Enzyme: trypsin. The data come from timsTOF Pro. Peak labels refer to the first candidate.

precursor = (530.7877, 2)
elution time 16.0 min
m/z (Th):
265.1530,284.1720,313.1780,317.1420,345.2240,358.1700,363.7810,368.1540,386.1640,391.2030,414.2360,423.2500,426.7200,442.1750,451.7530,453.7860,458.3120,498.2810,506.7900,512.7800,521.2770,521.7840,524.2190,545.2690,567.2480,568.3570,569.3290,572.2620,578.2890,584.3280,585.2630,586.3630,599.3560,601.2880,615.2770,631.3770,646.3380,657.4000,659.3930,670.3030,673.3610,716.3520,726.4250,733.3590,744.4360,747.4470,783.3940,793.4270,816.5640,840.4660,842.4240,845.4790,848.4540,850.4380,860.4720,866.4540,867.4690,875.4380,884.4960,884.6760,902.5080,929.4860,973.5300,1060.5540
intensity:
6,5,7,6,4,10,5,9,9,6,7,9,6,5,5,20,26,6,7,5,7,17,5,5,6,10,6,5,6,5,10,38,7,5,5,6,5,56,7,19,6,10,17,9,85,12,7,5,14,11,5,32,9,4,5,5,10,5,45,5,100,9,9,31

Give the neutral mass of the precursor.
Using (m/z − 1.00728) × 2, the mass is 1059.561 Da.

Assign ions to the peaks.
{"317.1420": "b4", "345.2240": "y3", "386.1640": "b5-H2O", "414.2360": "y8-H2O(2+)", "423.2500": "y8(2+)", "451.7530": "y9(2+)", "458.3120": "y4", "521.7840": "parent-H2O(2+)", "569.3290": "y5-NH3", "585.2630": "b7-H2O", "586.3630": "y5", "657.4000": "y6", "716.3520": "b8", "726.4250": "y7-H2O", "744.4360": "y7", "845.4790": "y8", "884.4960": "y9-H2O", "902.5080": "y9", "973.5300": "y10"}

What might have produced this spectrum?
SAGTSAQLVAR [near certain, 99%]

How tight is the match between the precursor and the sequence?
The m/z should be 530.7909 in theory, so the error is -6.1 ppm.

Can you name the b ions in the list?
b4 and b8.